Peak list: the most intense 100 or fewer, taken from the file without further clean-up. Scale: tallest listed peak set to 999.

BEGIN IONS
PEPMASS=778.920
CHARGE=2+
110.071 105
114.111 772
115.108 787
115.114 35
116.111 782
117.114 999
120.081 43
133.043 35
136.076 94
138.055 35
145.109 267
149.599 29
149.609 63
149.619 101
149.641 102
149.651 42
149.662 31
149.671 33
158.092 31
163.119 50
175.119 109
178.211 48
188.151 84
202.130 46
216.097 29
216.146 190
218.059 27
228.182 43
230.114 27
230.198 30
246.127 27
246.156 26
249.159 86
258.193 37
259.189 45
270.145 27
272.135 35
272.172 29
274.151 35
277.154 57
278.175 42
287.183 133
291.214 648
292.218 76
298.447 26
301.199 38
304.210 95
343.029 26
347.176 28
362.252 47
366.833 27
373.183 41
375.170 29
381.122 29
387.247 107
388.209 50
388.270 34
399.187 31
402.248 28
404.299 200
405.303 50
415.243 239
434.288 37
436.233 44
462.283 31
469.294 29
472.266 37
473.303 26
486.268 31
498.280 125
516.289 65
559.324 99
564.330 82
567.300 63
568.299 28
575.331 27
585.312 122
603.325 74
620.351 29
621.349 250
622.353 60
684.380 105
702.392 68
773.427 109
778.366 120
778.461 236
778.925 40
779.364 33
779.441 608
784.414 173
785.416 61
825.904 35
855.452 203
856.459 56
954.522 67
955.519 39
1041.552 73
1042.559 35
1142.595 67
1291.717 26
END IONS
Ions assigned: 291.214 [y1 +K[iTRAQ4plex]] | 404.299 [y2 +I] | 564.330 [y3 +C[Carbamidomethyl]] | 621.349 [y4 +G] | 784.414 [y5 +Y] | 855.452 [y6 +A] | 954.522 [y7 +V] | 1041.552 [y8 +S] | 1142.595 [y9 +T] | 216.146 [b1 +[iTRAQ4plex]-A] | 287.183 [b2 +A] | 415.243 [b3 +Q] | 516.289 [b4 +T] | 603.325 [b5 +S] | 702.392 [b6 +V] | 773.427 [b7 +A] | 498.280 [b4-H2O] | 585.312 [b5-H2O] | 684.380 [b6-H2O] | 188.151 [a1] | 259.189 [a2] | 387.247 [a3] | 575.331 [a5] | 778.925 [precursor^2] | 218.059 [internal-GC[Carbamidomethyl]] | 230.114 [internal-QT] | 381.122 [internal-YGC[Carbamidomethyl]] | 133.043 [imm. C(cam)] | 136.076 [imm. Y] | 145.109 [whole tag] | 114.111 [tag reporter] | 115.108 [tag reporter] | 115.114 [tag reporter] | 116.111 [tag reporter] | 117.114 [tag reporter] | 292.218 [y1 M+1] | 405.303 [y2 M+1] | 622.353 [y4 M+1] | 785.416 [y5 M+1] | 856.459 [y6 M+1] | 955.519 [y7 M+1] | 1042.559 [y8 M+1]
Hits:
- [iTRAQ4plex]-AAQTSVAYGC[Carbamidomethyl]IK[iTRAQ4plex] (0.99)
Mods: an iTRAQ 4-plex tag on the N-terminus, carbamidomethylation on C10 and an iTRAQ 4-plex tag on K12 | Molecular formula: C62[13C]6H113N17[15N]2O20S | Bond coverage: 11 of 11 | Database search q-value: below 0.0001 | Taxon: Mus musculus | Observed mass: 1555.825 Da | Residues the ladder does not order: none

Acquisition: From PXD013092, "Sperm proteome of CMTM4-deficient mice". Sample source (organism): Mus musculus. Sample conditions: material: sperm; itraq mix: Cmtm4 knockout and wild type. Digestion of the proteins employed trypsin. MS used: Q Exactive.